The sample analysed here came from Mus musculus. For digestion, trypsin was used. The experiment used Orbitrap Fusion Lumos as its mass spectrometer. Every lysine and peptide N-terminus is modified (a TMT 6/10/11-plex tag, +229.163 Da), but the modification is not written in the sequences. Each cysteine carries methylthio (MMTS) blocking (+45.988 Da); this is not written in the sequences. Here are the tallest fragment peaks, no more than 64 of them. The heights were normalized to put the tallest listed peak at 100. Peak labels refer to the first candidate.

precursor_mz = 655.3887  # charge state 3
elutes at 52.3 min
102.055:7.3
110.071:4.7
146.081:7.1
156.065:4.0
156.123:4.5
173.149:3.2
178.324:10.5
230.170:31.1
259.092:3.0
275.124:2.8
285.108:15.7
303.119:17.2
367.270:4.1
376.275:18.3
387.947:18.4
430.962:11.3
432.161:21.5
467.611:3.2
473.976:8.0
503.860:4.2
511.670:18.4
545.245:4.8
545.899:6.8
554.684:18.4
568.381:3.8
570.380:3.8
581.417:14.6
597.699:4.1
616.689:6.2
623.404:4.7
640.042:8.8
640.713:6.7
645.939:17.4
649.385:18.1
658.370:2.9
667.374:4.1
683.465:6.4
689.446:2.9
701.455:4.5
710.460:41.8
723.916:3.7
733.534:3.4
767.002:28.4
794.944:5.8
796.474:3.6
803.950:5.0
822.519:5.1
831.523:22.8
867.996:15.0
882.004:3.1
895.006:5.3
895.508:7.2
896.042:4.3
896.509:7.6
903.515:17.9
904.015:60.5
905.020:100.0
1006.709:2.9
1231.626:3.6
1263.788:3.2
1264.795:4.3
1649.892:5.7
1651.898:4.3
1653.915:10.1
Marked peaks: no assignments
Match: no peptide assigned
Measured neutral mass: 1963.144 Da